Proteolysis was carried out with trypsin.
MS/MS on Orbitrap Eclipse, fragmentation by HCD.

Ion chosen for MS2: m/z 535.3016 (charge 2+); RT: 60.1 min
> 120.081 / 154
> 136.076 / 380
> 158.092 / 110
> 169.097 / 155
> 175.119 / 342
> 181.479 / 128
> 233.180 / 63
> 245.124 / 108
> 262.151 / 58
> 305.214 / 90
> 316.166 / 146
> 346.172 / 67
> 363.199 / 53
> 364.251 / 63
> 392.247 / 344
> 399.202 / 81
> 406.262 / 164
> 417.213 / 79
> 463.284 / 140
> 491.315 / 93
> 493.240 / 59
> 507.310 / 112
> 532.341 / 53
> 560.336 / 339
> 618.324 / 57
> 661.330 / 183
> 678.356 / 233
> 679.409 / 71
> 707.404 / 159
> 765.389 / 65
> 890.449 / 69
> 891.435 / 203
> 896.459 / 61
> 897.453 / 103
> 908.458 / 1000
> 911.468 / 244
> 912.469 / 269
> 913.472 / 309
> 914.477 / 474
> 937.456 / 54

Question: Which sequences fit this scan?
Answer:
* (+304.21)-SPAFTSR, firm, 98%

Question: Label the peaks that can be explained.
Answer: y1 +R = 175.119 | y2 +S = 262.151 | y3 +T = 363.199 | y6 +PAF = 678.356 | b1 +(+304.21)-S = 392.247 | b3 +PA = 560.336 | b4 +F = 707.404 | y1-NH3 = 158.092 | y2-NH3 = 245.124 | y3-NH3 = 346.172 | y4-NH3 = 493.240 | y6-NH3 = 661.330 | a1 = 364.251 | a3 = 532.341 | a4 = 679.409 | internal-PAF = 316.166 | internal-PAFT = 417.213 | imm F = 120.081 | intact tag = 305.214

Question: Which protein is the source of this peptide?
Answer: E3 ubiquitin-protein ligase HUWE1 (HUWE1, Q7Z6Z7, Homo sapiens), residues 3127 to 3133; number of other genes with the same peptide: 1.